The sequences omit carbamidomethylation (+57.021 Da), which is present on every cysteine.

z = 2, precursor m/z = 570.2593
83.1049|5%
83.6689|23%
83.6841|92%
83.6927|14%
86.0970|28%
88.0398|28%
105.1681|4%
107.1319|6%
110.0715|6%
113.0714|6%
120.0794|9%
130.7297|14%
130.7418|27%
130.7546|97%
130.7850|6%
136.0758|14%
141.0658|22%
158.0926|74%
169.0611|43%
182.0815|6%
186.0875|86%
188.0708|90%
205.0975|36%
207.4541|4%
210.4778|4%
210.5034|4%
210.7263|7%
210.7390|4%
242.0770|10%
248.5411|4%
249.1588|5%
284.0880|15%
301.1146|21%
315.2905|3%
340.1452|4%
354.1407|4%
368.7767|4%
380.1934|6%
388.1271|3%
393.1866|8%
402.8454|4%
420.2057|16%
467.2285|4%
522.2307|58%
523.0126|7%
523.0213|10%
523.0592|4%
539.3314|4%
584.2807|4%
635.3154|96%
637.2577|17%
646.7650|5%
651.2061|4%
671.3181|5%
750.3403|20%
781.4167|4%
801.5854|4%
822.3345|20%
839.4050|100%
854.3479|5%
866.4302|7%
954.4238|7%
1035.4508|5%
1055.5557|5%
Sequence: NADPASHEIW (very strong, 99%)
Mods: none
Matched intensity: 53%
Bond coverage: 6 of 9
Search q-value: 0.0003
From protein: Sphingomyelin phosphodiesterase 4 (SMPD4, Q9NXE4)
Organism: Homo sapiens
Neutral mass: 1138.504 Da
Peak assignments:
86.10 → L/I immonium
88.04 → D immonium
110.07 → H immonium
158.09 → a2
169.06 → b2-NH3
186.09 → b2
205.10 → y1
284.09 → b3-NH3
301.11 → b3
354.14 → internal SHE
380.19 → internal HEI
393.19 → internal PASH
420.21 → y7 2+
467.23 → internal SHEI
522.23 → internal PASHE
584.28 → y4
635.32 → internal PASHEI
671.32 → y5
822.33 → b8
839.41 → y7
954.42 → y8

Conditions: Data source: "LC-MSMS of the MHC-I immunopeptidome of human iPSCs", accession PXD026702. organism=Homo sapiens. Proteolytic digestion was not part of the sample preparation. The spectra were recorded on Q Exactive HF.